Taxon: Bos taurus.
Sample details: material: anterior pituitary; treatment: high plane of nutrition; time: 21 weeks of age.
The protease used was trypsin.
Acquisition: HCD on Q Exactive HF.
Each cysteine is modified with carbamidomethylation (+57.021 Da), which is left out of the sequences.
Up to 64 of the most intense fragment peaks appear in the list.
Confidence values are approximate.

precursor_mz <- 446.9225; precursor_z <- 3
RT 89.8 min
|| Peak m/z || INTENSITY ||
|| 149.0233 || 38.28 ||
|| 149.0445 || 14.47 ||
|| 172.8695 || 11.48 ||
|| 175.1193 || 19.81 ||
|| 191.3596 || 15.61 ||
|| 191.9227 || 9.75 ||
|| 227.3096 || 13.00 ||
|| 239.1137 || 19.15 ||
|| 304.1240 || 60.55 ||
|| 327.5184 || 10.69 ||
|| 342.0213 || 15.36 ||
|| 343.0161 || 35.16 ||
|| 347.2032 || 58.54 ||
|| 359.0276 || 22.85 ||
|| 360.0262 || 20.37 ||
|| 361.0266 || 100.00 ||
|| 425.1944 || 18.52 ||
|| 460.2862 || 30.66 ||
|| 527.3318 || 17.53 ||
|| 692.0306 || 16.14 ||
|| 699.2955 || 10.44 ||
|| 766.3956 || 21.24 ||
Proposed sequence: THWLLDLITAR - almost certain
Modified residues: none; Theoretical neutral mass: 1337.7456 Da; Mass error: +0.1 ppm; Share of listed intensity explained: 29%; Bonds covered: 6 of 10; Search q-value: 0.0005; Protein: Alpha-L-iduronidase (IDUA, A0AAA9TNQ4); Location: 89-99; Organism: Bos taurus; Observed mass: 1337.746 Da; Stretches of unproven order: T1-H2, L4-D6, T9-A10
Fragment ions: 175.1193: y1, 239.1137: b2, 347.2032: y3, 425.1944: b3, 460.2862: y4, 766.3956: b6